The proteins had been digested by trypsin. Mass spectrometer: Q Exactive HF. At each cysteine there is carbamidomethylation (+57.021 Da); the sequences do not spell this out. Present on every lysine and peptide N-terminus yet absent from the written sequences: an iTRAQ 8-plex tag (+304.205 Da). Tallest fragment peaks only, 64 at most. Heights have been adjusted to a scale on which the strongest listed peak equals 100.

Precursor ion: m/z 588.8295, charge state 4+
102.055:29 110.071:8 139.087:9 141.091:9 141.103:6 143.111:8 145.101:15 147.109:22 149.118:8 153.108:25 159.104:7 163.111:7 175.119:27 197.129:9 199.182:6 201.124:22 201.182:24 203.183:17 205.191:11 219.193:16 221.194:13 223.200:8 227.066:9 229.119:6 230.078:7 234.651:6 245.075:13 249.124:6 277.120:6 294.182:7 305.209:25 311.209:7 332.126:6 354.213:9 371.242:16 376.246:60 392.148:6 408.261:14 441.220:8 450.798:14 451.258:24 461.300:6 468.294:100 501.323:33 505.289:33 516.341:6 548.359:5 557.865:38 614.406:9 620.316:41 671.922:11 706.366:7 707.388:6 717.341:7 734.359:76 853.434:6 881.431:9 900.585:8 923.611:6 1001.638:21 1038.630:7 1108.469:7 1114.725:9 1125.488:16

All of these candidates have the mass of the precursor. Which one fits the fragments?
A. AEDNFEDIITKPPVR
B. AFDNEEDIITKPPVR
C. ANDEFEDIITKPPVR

Candidate A: AEDNFEDIITKPPVR. The number of matched b and y ions is 18 for A, 15 for B and 16 for C.

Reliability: almost certain
Fragment assignments: y4 = 468.294, b4 = 734.359, b1 = 376.246, b3 = 620.316, y7²⁺ = 557.865, y6²⁺ = 501.323, b2 = 505.289, imm(E) = 102.055, y1 = 175.119, y4-NH3 = 451.258, int. DI-CO = 201.124, y6 = 1001.638, b7 = 1125.488, y3 = 371.242, y5²⁺ = 450.798, int. ED = 245.075, y9²⁺ = 671.922, b5 = 881.431, y3-NH3 = 354.213, y8²⁺ = 614.406, int. PV = 197.129, int. ED-H2O = 227.066, y7 = 1114.725, y5 = 900.585, a4 = 706.366, b4-NH3 = 717.341, int. PPV = 294.182, b7-NH3 = 1108.469, int. DN = 230.078, int. DI = 229.119, a5 = 853.434, y4²⁺ = 234.651